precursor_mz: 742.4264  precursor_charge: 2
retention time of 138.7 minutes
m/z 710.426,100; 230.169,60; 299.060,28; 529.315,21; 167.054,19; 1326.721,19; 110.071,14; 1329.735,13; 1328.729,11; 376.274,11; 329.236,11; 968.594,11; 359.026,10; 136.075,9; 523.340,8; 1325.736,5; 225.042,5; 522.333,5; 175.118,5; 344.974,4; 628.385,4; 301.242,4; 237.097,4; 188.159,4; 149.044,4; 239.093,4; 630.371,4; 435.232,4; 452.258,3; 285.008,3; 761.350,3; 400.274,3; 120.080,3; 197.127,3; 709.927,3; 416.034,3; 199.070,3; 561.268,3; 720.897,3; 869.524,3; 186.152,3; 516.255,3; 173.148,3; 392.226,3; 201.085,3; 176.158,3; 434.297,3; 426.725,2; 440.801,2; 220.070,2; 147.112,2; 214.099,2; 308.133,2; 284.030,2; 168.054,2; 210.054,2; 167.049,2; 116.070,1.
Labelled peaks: 175.118 is y1 +R, 516.255 is y4 +PPM[+15.9949], 329.236 is b1 +[+229.1629]-V, 400.274 is b2 +A, 529.315 is b3 +E, 628.385 is b4 +V, 869.524 is b6 +LQ, 968.594 is b7 +V, 452.258 is y4-CH4SO, 301.242 is a1, 710.426 is precursor-CH4SO²⁺, 230.169 is whole tag
First choice: [+229.1629]-VAEVLQVPPM[+15.9949]R
ID confidence: probable
PTMs: a TMT 6/10/11-plex tag on the N-terminus and oxidation on M10 | Chemical formula: C63[13C]4H115N16[15N]O18S | Precursor error: -3.3 ppm | Bond coverage: 7 of 10 | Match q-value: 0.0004 | Residues whose order the peaks leave open: L5-Q6, P8-M10

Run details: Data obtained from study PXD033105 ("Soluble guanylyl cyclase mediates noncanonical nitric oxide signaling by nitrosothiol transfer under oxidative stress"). The study's record names Mus musculus and Rattus norvegicus. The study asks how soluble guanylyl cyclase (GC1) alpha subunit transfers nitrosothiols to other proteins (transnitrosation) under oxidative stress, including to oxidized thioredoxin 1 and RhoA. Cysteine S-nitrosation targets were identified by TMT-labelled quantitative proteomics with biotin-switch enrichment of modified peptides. The enzyme used for digestion was trypsin. Instrument: Q Exactive HF.